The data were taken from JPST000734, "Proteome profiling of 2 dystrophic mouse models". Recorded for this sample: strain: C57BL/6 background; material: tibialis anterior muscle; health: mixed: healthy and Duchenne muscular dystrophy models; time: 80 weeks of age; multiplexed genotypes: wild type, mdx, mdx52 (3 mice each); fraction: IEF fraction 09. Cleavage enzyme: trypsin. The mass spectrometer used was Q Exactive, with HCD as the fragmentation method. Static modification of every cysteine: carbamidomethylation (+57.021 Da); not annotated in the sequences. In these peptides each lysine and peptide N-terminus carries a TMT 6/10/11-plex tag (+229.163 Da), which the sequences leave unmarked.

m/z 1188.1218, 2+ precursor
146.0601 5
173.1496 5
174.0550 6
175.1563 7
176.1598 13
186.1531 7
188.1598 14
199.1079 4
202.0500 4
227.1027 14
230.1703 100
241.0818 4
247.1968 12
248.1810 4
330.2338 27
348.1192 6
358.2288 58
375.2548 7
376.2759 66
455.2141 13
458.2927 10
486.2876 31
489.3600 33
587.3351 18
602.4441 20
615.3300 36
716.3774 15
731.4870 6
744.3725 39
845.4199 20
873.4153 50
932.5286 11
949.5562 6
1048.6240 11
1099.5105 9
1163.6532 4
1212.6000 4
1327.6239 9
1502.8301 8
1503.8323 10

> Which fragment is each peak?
{"y1 +K": 376.2759, "y2 +L": 489.3600, "y3 +L": 602.4441, "y4 +E": 731.4870, "y5 +W[Dioxidation]": 949.5562, "y6 +V": 1048.6240, "y7 +D": 1163.6532, "y10 +PEI": 1502.8301, "b1 +Q": 358.2288, "b2 +Q": 486.2876, "b3 +E": 615.3300, "b4 +E": 744.3725, "b5 +E": 873.4153, "b7 +PE": 1099.5105, "b8 +I": 1212.6000, "b9 +D": 1327.6239, "y5-NH3": 932.5286, "a1": 330.2338, "a2": 458.2927, "a3": 587.3351, "a4": 716.3774, "a5": 845.4199, "int. EP-CO": 199.1079, "int. EP": 227.1027, "int. W[Dioxidation]E": 348.1192, "int. PEID": 455.2141, "whole tag": 230.1703, "y10 isotope": 1503.8323}

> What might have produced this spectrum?
QQEEEPEIDVW[Dioxidation]ELLK
Confidence: 90%

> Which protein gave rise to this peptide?
Myosin-binding protein C, slow-type (Mybpc1, A0A571BEN1), residues 188 to 202.

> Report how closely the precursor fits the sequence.
The deviation from the calculated m/z of 1188.1228 is -0.8 ppm.

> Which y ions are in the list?
y1, y2, y3, y4, y5, y6, y7 and y10.

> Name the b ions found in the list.
b1, b2, b3, b4, b5, b7, b8 and b9.